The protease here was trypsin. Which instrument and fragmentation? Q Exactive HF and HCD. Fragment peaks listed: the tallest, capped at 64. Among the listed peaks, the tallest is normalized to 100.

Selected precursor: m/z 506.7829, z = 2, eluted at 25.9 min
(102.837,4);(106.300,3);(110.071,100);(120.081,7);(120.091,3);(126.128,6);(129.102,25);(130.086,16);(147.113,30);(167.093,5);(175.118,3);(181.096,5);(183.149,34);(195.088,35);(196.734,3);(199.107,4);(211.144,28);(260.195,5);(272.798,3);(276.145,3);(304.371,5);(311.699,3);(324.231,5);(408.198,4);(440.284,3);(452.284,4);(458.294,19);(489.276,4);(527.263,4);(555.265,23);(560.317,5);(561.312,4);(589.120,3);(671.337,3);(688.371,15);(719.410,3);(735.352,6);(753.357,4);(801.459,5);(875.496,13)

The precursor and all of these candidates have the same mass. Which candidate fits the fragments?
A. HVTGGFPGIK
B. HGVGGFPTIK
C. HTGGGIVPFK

Choice B, HGVGGFPTIK. Totals of matched b and y ions: 4 for A, 9 for B and 2 for C.

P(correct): 0.99
Peak assignments: immonium H 110.071, immonium F 120.081, y1-18 129.102, y1-17 130.086, y1 147.113, a2 167.093, internal-PT-18 181.096, b2 195.088, internal-PT 199.107, y2 260.195, b3-18 276.145, b5 408.198, y4-18 440.284, y4 458.294, b6 555.265, y7 719.410, b8-18 735.352, b8 753.357, y8-17 801.459, y9 875.496